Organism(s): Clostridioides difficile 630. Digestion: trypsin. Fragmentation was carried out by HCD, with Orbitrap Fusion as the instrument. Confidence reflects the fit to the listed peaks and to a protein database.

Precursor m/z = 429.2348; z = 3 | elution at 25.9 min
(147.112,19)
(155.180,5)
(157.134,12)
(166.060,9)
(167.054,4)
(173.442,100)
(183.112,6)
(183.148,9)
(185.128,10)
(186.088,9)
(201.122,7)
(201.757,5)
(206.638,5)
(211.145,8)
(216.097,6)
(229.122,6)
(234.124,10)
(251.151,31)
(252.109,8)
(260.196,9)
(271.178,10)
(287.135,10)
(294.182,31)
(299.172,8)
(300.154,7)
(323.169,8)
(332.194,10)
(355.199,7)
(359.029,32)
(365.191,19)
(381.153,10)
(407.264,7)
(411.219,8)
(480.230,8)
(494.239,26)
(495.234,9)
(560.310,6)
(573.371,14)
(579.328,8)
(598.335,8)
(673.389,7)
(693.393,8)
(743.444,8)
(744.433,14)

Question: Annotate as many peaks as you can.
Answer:
m/z 147.112: y1
m/z 251.151: b2
m/z 287.135: int(TNA)
m/z 294.182: y2
m/z 299.172: int(NAL)
m/z 332.194: int(ALF)
m/z 365.191: b3
m/z 381.153: int(HNE)
m/z 407.264: y3
m/z 494.239: b4
m/z 693.393: y6

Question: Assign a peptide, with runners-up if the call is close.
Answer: IHNEVTNALFK 99%

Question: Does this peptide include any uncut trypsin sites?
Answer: Zero missed sites.

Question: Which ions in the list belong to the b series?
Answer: b2, b3 and b4.

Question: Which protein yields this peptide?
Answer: BMC domain-containing protein (KRQ00_000061, A0A9P4D7P5), residues 78 to 88 (shared; other genes: 3).

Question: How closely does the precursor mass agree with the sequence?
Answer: We calculate m/z 429.2348, so the error is -0.1 ppm.